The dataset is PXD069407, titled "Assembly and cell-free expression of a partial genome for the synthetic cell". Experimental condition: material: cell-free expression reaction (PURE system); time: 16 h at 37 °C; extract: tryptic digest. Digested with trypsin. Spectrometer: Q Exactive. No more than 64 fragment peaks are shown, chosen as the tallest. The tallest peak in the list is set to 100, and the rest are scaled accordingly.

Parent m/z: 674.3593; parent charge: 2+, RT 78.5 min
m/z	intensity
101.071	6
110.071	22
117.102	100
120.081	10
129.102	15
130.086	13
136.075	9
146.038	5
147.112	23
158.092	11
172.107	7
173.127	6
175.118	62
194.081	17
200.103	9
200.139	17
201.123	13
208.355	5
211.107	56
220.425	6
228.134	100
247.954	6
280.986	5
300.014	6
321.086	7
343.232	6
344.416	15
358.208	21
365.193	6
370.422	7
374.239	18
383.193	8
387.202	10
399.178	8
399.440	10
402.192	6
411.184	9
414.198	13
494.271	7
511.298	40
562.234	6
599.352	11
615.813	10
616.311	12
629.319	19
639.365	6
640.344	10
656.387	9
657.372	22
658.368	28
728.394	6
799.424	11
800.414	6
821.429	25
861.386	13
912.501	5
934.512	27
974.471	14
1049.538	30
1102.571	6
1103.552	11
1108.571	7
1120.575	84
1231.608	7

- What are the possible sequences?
  VQADLYFHNLK 0.99

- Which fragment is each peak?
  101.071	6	Imm-Q
110.071	22	Imm-H
117.102	100	?
120.081	10	Imm-F
129.102	15	y1-H2O
130.086	13	y1-NH3
136.075	9	Imm-Y
146.038	5	?
147.112	23	y1
158.092	11	?
172.107	7	internal QA-CO
173.127	6	?
175.118	62	?
194.081	17	?
200.103	9	internal QA
200.139	17	a2
201.123	13	?
208.355	5	?
211.107	56	b2-NH3
220.425	6	?
228.134	100	b2
247.954	6	?
280.986	5	?
300.014	6	?
321.086	7	?
343.232	6	?
344.416	15	?
358.208	21	?
365.193	6	internal HNL
370.422	7	?
374.239	18	y3
383.193	8	?
387.202	10	?
399.178	8	internal FHN
399.440	10	?
402.192	6	?
411.184	9	?
414.198	13	b4
494.271	7	y4-NH3
511.298	40	y4
562.234	6	?
599.352	11	?
615.813	10	y10-H2O++
616.311	12	y10-NH3++
629.319	19	?
639.365	6	?
640.344	10	?
656.387	9	?
657.372	22	?
658.368	28	y5
728.394	6	?
799.424	11	?
800.414	6	?
821.429	25	y6
861.386	13	?
912.501	5	?
934.512	27	y7
974.471	14	b8
1049.538	30	y8
1102.571	6	y9-H2O
1103.552	11	y9-NH3
1108.571	7	?
1120.575	84	y9
1231.608	7	y10-NH3